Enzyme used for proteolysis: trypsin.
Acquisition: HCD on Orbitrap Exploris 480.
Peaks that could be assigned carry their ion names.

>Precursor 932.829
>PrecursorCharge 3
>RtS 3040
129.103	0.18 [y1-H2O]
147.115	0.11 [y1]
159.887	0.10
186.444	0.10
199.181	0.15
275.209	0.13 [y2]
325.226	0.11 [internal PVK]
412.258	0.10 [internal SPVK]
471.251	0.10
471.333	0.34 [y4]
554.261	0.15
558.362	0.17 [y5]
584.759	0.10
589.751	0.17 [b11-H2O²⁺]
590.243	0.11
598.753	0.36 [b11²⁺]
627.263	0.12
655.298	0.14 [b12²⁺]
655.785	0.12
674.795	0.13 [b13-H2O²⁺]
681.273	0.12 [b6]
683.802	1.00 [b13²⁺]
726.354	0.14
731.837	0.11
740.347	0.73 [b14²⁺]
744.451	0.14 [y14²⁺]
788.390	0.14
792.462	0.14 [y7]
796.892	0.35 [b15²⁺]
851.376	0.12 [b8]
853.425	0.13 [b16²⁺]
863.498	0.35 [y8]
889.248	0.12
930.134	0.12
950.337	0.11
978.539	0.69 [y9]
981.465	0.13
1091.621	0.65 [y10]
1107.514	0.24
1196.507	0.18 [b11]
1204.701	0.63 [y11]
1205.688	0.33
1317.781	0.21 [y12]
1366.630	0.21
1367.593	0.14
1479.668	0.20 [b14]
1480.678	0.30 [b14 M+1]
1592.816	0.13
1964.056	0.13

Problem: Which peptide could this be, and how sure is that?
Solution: PADMHEGLESEIGLILLDASFSPVKK
Estimated probability: 99%